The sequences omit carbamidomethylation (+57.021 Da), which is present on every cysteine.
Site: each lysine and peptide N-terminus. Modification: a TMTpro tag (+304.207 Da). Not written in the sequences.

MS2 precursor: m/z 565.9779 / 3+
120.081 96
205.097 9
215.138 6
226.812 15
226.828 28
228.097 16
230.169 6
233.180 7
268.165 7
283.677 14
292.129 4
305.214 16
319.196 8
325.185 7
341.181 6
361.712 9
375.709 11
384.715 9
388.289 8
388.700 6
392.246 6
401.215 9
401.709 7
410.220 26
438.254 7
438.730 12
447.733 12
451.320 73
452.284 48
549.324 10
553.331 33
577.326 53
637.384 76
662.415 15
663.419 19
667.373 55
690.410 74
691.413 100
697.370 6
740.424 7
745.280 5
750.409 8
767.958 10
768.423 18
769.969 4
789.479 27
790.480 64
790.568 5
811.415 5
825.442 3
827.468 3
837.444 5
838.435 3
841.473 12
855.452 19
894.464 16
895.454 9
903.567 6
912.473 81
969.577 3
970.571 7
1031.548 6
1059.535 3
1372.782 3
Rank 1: FTNTSGFAN[Deamidated]K
ID confidence: very strong, 99%
Not ruled out: -
Modified residues: deamidation on N9
Monoisotopic mass: 1694.9125 Da
Precursor error: -0.4 ppm
Share of listed intensity explained: 49%
Cleavages seen: 9 of 9
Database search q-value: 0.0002
Peaks accounted for:
imm(F)	120.08
int. GF	205.10
y2++	283.68
int. SGF	292.13
tag ion	305.21
y3++	319.20
y1	451.32
b1	452.28
y2-NH3	549.32
b2	553.33
y3	637.38
b3	667.37
a4	740.42
b4-H2O	750.41
b4	768.42
b5-H2O	837.44
y5	841.47
b5	855.45
b6-H2O	894.46
b6-NH3	895.45
b6	912.47
a7	1031.55
b7	1059.54

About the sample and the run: Digestion was done with trypsin. Instrument for these spectra: Orbitrap Fusion Lumos.